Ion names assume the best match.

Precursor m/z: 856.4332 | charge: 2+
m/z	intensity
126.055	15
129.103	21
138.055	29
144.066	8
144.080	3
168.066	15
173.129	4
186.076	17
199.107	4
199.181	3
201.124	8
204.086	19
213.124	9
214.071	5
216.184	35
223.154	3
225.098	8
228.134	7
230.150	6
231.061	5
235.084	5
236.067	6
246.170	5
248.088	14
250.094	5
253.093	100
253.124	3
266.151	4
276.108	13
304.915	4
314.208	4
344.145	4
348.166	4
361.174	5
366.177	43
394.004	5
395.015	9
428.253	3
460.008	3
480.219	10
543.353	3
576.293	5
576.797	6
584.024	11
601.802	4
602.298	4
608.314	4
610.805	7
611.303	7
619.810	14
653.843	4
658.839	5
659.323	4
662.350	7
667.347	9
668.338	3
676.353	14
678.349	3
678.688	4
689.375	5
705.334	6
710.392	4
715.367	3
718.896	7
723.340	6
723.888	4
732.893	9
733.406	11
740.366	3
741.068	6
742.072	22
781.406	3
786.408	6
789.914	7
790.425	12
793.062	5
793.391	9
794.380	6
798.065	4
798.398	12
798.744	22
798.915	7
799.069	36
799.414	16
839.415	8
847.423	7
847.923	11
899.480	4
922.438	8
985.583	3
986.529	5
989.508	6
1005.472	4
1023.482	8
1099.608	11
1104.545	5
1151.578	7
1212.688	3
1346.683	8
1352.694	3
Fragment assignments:
mz,ion
248.09,y2
361.17,y3
689.38,y6
790.43,y7
1104.55,y10
1346.68,y12
798.92,y14(2+)
253.09,b2
366.18,b3
480.22,b4
608.31,b5
723.34,b6
794.38,b7
922.44,b8
1023.48,b9
1151.58,b10
576.29,b10(2+)
619.81,b11(2+)
676.35,b12(2+)
732.89,b13(2+)
789.91,b14(2+)
231.06,y2-NH3
344.15,y3-NH3
235.08,b2-H2O
348.17,b3-H2O
705.33,b6-H2O
1005.47,b9-H2O
610.81,b11-H2O(2+)
611.30,b11-NH3(2+)
667.35,b12-H2O(2+)
723.89,b13-H2O(2+)
781.41,b14-NH3(2+)
225.10,a2
847.42,precursor-H2O(2+)
847.92,precursor-NH3(2+)
173.13,int. SL-CO
201.12,int. SL
228.13,int. IN
230.15,int. TK
314.21,int. SLI
576.80,b10(2+)+i
Best hit: DHINKDAQTKSLIND - 99%
PTMs: none; Formula: C71H118N22O27; Calculated mass: 1710.8537 Da; Error: -1.1 ppm; Explained intensity: 45%; Source protein: Uncharacterized protein (HERILL_LOCUS5475, A0A7R8YSD0); Position in protein: 17-31; Protein's organism: Hermetia illucens; Precursor neutral mass: 1710.852 Da; Residues the ladder does not order: none

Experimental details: Origin (species): Hermetia illucens. Conditions of this sample: material: whole larvae; time: fifth-instar larvae, 24 h after challenge; treatment: untreated control; extract: 8 M urea lysate, ultrafiltration filtrate (peptides). These are peptides measured without any protease digest. The measurements used Q Exactive HF-X as the mass spectrometer and HCD for fragmentation.